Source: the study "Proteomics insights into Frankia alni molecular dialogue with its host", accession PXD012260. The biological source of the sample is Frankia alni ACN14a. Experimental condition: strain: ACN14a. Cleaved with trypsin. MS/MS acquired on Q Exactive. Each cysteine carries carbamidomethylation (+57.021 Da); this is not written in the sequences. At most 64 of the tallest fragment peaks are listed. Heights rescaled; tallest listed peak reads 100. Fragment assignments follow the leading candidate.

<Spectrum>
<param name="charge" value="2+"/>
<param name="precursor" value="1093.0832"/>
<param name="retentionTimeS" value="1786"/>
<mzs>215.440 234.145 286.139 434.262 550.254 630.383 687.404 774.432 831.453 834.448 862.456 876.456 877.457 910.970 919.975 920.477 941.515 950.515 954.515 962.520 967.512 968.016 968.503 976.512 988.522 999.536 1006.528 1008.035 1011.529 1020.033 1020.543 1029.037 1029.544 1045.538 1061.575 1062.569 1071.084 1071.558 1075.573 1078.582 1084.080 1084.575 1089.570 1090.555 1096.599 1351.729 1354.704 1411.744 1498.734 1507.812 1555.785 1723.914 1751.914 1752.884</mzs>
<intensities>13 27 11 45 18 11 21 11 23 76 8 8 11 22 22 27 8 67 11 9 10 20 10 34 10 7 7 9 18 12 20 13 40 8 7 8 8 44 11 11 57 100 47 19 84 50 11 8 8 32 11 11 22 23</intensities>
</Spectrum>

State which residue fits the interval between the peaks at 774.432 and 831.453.
A residue mass of 57.021, that of glycine (G), matches the observed gap of 57.021.

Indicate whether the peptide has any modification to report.
No, none to report.

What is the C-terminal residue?
K, that is, lysine.

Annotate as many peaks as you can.
234.145  y2
434.262  y4
630.383  y6
687.404  y7
774.432  y8
831.453  y9
999.536  y11
1096.599  y12
1351.729  y15
1507.812  y16
950.515  y19^2
1008.035  y20^2
286.139  b3
550.254  b5
834.448  b7
988.522  b9
1089.570  b10
1354.704  b13
1411.744  b14
1555.785  b16
1751.914  b18
876.456  b18^2
919.975  b19^2
976.512  b20^2
1020.033  b21^2
1078.582  y12-H2O
941.515  y19-H2O^2
1071.558  b10-H2O
910.970  b19-H2O^2
967.512  b20-H2O^2
968.016  b20-NH3^2
1011.529  b21-NH3^2
1061.575  a10
1723.914  a18
1084.080  prec-H2O^2
1084.575  prec-NH3^2
920.477  b19^2 iso1
1020.543  b21^2 iso1

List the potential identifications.
GIDYTKRPGTPPAGSGPVSLSK 0.99

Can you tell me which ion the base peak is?
The m/z 1084.575 peak is prec-NH3^2, meaning the whole peptide after loss of ammonia.

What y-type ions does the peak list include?
y2, y4, y6, y7, y8, y9, y11, y12, y15, y16, y19 and y20.